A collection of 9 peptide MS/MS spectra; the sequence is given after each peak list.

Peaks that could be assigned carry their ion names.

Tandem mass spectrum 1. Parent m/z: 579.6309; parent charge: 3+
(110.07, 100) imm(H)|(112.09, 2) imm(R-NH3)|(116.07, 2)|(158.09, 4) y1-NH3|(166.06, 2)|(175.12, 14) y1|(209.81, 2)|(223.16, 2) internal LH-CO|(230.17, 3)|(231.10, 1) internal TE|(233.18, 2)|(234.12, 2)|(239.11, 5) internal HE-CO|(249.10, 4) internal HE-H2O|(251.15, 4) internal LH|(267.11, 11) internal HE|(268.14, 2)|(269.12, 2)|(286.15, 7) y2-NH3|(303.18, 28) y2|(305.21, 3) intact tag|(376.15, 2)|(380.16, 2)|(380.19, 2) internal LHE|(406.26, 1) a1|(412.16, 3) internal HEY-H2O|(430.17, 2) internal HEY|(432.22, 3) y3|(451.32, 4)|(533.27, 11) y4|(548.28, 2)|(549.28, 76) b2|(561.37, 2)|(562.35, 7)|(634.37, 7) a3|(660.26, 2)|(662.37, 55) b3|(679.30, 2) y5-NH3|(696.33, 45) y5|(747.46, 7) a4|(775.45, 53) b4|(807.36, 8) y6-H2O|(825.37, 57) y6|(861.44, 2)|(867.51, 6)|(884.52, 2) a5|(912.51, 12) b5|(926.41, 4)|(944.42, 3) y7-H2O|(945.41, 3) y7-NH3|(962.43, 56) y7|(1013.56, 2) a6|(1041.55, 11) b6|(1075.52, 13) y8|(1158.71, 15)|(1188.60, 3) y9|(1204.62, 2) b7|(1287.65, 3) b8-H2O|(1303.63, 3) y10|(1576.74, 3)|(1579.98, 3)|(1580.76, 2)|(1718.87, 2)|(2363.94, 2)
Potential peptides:
1. (tmtpro)-EDILHEYTEQR [0.99]
Monoisotopic mass: 1735.8702 Da
Share of listed intensity explained: 89%
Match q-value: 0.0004
Stretches of unproven order: none

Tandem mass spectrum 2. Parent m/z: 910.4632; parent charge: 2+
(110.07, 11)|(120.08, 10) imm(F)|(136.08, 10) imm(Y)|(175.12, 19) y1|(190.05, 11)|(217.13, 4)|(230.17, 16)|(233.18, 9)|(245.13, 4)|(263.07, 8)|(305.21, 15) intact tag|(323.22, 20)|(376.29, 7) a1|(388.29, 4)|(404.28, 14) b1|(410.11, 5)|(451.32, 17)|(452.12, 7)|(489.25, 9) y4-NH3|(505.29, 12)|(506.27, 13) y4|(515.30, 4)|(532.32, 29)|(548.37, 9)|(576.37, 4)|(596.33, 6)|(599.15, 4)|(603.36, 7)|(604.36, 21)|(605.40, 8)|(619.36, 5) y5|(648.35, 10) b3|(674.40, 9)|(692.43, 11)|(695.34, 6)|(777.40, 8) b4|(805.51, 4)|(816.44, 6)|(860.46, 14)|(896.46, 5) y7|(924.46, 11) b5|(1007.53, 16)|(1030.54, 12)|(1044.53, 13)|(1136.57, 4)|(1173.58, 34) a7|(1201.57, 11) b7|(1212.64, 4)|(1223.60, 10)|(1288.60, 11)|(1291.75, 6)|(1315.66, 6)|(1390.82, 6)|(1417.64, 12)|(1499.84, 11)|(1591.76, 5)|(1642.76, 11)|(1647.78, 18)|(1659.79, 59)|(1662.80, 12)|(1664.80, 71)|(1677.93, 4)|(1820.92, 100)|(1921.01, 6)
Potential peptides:
1. (tmtpro)-VEDEFYNLPFSR [0.99]
Monoisotopic mass: 1818.9113 Da
Share of listed intensity explained: 21%
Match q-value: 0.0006
Stretches of unproven order: E2-D3, Y6-N7, P9-S11

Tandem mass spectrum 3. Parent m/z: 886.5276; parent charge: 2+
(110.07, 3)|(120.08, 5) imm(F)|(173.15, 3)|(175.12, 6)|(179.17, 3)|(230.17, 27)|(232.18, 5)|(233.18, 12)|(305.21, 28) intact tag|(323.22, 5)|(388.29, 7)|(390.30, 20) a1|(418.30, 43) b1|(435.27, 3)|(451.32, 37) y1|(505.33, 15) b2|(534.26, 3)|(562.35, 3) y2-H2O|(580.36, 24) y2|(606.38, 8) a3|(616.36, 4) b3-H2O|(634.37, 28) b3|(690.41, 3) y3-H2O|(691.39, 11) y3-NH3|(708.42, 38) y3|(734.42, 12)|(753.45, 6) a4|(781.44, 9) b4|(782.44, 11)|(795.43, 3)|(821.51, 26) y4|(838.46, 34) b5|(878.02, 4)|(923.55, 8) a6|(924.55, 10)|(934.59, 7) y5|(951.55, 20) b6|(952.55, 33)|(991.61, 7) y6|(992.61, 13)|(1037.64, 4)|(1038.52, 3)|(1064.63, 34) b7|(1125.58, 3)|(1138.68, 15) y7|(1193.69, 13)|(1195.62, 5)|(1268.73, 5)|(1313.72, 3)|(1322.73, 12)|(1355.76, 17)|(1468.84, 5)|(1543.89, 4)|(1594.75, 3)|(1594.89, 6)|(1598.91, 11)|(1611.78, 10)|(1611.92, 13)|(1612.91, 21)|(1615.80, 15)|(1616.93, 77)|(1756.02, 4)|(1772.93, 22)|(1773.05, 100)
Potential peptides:
1. (tmtpro)-LSEFGLIQEK(tmtpro) [0.99]
Monoisotopic mass: 1771.0377 Da
Share of listed intensity explained: 46%
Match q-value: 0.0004
Stretches of unproven order: none

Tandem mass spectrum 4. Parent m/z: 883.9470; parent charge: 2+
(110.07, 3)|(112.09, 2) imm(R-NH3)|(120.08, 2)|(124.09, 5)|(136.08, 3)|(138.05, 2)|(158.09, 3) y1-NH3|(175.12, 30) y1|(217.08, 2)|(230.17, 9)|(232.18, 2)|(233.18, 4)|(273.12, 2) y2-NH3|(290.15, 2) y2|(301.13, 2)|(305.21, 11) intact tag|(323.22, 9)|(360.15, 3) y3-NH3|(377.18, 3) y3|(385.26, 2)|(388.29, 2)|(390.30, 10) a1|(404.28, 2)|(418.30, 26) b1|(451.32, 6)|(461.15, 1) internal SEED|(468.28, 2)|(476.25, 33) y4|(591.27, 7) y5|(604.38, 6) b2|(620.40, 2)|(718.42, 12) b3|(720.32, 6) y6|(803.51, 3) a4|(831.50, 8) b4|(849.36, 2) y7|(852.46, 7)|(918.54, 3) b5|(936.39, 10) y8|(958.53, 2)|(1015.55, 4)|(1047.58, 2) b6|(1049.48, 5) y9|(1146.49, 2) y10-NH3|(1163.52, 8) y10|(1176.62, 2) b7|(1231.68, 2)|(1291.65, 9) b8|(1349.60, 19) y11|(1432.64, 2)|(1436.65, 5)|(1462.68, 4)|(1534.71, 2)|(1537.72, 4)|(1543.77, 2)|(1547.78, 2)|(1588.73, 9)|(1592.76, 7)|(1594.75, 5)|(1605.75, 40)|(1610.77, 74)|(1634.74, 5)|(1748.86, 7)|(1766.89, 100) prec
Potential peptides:
1. (tmtpro)-LWNISEEDVSDR [0.99]
Monoisotopic mass: 1765.8807 Da
Share of listed intensity explained: 58%
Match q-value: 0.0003
Stretches of unproven order: none

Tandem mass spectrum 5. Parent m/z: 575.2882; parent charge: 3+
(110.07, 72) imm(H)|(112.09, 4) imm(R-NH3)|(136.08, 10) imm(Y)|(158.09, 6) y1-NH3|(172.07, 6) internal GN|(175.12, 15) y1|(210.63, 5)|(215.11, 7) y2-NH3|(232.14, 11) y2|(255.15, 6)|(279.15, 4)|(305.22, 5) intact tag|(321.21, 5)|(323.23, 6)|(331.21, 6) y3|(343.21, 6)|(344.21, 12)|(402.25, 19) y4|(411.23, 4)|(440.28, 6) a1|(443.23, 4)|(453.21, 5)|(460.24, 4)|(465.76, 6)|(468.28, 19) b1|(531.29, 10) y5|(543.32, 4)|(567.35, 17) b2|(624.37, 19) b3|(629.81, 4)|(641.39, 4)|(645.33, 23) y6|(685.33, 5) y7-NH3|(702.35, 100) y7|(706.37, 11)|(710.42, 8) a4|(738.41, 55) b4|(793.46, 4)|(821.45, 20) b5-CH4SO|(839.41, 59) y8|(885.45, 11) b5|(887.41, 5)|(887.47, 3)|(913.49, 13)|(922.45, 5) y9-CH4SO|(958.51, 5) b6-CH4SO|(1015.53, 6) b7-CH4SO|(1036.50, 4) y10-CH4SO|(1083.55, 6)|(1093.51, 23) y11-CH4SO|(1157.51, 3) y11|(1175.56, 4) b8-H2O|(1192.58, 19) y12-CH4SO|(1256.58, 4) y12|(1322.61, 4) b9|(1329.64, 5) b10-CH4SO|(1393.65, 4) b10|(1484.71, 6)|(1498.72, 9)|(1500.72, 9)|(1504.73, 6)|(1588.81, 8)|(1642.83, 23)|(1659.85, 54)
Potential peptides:
1. (tmtpro)-YVGNM(ox)HGNEAVGR [0.99]
Monoisotopic mass: 1722.8432 Da
Share of listed intensity explained: 72%
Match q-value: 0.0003
Stretches of unproven order: none

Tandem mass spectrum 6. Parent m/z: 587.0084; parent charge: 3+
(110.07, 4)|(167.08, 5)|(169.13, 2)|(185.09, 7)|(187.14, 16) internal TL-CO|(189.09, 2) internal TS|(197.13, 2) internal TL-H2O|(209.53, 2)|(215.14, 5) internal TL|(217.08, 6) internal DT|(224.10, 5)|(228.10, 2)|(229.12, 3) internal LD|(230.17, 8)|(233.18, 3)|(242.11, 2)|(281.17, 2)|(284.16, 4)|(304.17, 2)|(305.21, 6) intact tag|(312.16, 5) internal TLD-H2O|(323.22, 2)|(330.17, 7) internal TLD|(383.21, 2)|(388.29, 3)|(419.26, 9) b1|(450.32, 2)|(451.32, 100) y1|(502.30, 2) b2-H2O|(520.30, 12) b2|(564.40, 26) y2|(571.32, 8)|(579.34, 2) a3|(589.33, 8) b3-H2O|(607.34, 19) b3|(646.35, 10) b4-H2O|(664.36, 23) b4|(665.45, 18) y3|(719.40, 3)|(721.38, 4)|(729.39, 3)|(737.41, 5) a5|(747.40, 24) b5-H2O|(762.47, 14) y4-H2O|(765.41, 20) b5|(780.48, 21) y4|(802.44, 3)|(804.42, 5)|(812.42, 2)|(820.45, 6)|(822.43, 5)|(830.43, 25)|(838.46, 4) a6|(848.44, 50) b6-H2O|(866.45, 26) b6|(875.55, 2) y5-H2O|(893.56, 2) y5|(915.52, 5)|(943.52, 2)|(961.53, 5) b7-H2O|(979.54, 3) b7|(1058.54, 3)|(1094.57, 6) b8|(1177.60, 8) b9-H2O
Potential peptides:
1. (tmtpro)-NTSGTTLDTIK(tmtpro) [0.99]
Monoisotopic mass: 1758.0020 Da
Share of listed intensity explained: 78%
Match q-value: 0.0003
Stretches of unproven order: none

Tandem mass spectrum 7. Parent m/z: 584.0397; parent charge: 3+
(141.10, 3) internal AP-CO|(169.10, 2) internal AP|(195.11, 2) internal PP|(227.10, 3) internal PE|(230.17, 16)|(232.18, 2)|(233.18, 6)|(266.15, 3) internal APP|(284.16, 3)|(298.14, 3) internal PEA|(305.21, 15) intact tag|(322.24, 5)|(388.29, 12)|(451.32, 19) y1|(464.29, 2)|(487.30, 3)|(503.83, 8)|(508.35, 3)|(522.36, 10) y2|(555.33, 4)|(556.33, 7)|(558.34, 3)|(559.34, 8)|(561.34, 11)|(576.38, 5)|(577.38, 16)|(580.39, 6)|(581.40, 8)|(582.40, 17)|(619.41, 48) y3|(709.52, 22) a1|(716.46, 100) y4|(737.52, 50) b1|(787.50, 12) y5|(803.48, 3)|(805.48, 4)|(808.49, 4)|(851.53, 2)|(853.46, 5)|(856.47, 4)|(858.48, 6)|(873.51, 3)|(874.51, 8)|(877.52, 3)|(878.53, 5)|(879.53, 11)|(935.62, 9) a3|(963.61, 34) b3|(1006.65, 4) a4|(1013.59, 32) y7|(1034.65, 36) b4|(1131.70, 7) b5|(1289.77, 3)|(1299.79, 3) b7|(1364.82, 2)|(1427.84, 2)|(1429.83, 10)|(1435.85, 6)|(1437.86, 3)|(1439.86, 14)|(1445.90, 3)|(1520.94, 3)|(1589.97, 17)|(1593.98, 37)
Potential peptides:
1. (tmtpro)-K(tmtpro)PEAPPAK(tmtpro) [0.99]
Monoisotopic mass: 1749.0970 Da
Share of listed intensity explained: 58%
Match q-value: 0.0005
Stretches of unproven order: P2-E3

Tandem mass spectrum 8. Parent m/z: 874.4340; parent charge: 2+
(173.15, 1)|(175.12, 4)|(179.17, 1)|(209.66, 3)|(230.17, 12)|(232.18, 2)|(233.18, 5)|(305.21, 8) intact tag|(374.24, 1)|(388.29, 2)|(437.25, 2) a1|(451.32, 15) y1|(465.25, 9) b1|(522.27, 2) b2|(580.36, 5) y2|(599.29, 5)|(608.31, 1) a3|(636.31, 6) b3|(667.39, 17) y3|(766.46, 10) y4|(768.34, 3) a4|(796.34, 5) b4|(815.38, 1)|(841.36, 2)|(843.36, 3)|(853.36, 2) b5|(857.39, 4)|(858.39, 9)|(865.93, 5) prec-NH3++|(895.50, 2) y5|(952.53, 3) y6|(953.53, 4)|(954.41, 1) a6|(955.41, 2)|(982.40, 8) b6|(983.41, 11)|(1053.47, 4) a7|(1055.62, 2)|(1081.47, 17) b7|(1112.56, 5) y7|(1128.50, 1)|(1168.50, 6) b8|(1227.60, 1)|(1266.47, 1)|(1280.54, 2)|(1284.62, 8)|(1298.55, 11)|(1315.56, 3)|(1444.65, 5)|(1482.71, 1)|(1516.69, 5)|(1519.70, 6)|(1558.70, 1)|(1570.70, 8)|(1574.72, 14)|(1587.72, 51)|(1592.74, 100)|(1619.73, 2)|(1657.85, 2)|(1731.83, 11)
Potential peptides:
1. (tmtpro)-C(cam)GNC(cam)GEVSEK(tmtpro) [0.99]
Monoisotopic mass: 1746.8526 Da
Share of listed intensity explained: 31%
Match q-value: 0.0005
Stretches of unproven order: none

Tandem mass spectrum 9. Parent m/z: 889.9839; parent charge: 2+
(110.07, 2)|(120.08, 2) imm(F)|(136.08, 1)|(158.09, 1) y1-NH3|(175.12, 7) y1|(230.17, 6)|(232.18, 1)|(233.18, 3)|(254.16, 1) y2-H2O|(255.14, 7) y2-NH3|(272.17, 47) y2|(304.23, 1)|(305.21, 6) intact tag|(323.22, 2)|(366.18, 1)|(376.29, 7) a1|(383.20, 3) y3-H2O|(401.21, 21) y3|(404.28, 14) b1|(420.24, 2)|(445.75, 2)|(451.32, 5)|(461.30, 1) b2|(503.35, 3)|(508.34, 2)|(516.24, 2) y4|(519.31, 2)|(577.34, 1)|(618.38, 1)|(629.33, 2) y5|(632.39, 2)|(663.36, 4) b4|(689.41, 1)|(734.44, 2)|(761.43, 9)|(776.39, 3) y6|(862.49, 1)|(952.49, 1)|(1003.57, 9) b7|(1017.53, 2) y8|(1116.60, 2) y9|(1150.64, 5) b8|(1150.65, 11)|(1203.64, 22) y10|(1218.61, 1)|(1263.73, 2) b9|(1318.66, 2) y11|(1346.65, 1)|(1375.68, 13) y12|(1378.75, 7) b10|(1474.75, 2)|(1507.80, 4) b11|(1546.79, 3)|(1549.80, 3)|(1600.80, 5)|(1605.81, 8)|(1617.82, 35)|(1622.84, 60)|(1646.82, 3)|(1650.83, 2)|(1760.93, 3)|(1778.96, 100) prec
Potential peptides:
1. (tmtpro)-VGDSVQLFIDEPR [0.99]
Monoisotopic mass: 1777.9535 Da
Share of listed intensity explained: 61%
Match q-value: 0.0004
Stretches of unproven order: Q6-L7

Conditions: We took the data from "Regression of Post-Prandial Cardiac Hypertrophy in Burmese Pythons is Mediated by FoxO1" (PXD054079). Sample organism: Python bivittatus. Digestion: trypsin. The mass spectrometer used for acquisition was Q Exactive HF-X. The peak lists were processed by MaxQuant, which moves fragments of known charge to their 1+ m/z.